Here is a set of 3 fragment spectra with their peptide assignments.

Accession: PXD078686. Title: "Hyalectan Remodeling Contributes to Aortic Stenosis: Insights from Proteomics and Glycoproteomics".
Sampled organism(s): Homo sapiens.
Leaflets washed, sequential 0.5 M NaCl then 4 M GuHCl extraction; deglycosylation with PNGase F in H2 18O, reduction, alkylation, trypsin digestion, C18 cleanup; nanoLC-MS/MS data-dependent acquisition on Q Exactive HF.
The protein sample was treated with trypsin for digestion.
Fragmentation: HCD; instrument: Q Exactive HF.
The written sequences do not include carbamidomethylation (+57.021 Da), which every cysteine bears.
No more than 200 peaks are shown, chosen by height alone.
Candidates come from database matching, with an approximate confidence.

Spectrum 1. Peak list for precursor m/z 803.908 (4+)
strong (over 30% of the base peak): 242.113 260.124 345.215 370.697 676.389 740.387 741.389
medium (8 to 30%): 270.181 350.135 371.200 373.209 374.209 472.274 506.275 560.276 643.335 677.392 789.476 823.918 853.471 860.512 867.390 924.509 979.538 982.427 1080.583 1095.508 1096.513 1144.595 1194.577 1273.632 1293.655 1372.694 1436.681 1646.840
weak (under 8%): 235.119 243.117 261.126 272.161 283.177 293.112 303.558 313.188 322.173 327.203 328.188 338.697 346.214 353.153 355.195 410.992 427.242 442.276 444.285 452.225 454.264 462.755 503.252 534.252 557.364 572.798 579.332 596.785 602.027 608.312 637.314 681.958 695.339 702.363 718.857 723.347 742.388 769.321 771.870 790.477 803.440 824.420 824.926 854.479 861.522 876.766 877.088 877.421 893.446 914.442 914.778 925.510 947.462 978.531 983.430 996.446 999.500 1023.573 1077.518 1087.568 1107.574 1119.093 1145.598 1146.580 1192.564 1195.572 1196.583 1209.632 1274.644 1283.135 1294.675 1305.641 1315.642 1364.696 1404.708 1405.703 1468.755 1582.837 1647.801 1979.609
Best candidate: TTGIVLDSGDGVTHNVPIYEGYALPHAIM[+15.9949]R [highly likely]
Observed mass: 3211.603 Da
Matched peaks: 506.275: y4, 643.335: y5, 322.173: y5++, 740.387: y6, 370.697: y6++, 853.471: y7, 427.242: y7++, 924.509: y8, 462.755: y8++, 1087.568: y9, 1144.595: y10, 572.798: y10++, 1273.632: y11, 637.314: y11++, 1436.681: y12, 718.857: y12++, 1646.840: y14, 823.918: y14++, 876.766: y24+++, 914.442: y25+++, 947.462: y26+++, 260.124: b3, 373.209: b4, 472.274: b5, 442.276: y4-CH4SO, 579.332: y5-CH4SO, 676.389: y6-CH4SO, 723.347: y6-NH3, 338.697: y6-CH4SO++, 789.476: y7-CH4SO, 860.512: y8-CH4SO, 1023.573: y9-CH4SO, 1209.632: y11-CH4SO, 1372.694: y12-CH4SO, 1582.837: y14-CH4SO, 1305.641: y24-H2O++, 1468.755: y27-NH3++, 242.113: b3-H2O, 355.195: b4-H2O, 454.264: b5-H2O, 345.215: a4, 444.285: a5, 235.119: PH internal, 261.126: IM[+15.9949] internal, 270.181: GIV internal, 272.161: TGI internal, 293.112: YE internal, 328.188: VLD internal, 350.135: YEG internal, 374.209: PIY internal, 452.225: VTHN internal, 503.252: PIYE internal, 243.117: b3-H2O isotope, 371.200: y6++ isotope, 677.392: y6-CH4SO isotope, 741.389: y6 isotope, 742.388: y6 2nd isotope, 790.477: y7-CH4SO isotope, 824.420: y14++ isotope, 824.926: y14++ 2nd isotope, 854.479: y7 isotope, 861.522: y8-CH4SO isotope, 914.778: y25+++ isotope, 925.510: y8 isotope, 1145.598: y10 isotope, 1274.644: y11 isotope

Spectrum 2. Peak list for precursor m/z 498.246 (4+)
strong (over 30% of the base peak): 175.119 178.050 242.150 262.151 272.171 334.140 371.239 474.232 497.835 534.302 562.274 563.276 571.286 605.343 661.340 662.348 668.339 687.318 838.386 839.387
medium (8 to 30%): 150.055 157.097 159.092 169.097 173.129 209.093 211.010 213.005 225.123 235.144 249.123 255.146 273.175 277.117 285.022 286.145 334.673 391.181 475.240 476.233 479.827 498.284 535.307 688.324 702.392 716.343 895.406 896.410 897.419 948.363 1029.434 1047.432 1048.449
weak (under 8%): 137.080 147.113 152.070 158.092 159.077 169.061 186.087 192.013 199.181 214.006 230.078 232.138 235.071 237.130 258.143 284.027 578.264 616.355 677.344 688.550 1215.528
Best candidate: IQSTYDQDHTVPAYVPR [highly likely]
Observed mass: 1988.955 Da
Matched peaks: 175.119: y1, 272.171: y2, 371.239: y3, 534.302: y4, 605.343: y5, 702.392: y6, 242.150: b2, 158.092: y1-NH3, 255.146: y2-NH3, 225.123: b2-NH3, 273.175: y2 isotope, 535.307: y4 isotope

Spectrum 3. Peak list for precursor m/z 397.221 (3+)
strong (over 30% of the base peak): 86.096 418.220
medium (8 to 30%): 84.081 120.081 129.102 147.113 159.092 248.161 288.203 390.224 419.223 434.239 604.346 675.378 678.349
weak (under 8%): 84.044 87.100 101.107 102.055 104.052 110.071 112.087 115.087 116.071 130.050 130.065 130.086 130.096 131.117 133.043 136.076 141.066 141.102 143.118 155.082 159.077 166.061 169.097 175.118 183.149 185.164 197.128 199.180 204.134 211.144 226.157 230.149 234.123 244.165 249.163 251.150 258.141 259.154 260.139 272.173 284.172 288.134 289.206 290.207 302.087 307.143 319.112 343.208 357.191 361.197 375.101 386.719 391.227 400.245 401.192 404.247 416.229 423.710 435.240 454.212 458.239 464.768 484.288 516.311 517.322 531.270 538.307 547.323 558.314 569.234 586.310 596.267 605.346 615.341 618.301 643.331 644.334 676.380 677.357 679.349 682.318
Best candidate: RFGGPAGLWTK [almost certain]
Observed mass: 1188.641 Da
Matched peaks: 147.113: y1, 248.161: y2, 434.239: y3, 547.323: y4, 604.346: y5, 675.378: y6, 386.719: y7++, 361.197: b3, 418.220: b4, 258.141: b5++, 586.310: b6, 643.331: b7, 129.102: y1-H2O, 130.086: y1-NH3, 230.149: y2-H2O, 116.071: y2-NH3++, 416.229: y3-H2O, 401.192: b4-NH3, 390.224: a4, 558.314: a6, 615.341: a7, 141.102: PA-CO internal, 155.082: GP internal, 169.097: PA internal, 260.139: WT-CO internal, 288.134: WT internal, 357.191: GLW internal, 458.239: GLWT internal, 84.081: K-NH3 immonium, 86.096: L/I immonium, 101.107: K immonium, 112.087: R-NH3 immonium, 120.081: F immonium, 159.092: W immonium, 87.100: L/I immonium isotope, 249.163: y2 isotope, 391.227: a4 isotope, 419.223: b4 isotope, 435.240: y3 isotope, 605.346: y5 isotope, 644.334: b7 isotope, 676.380: y6 isotope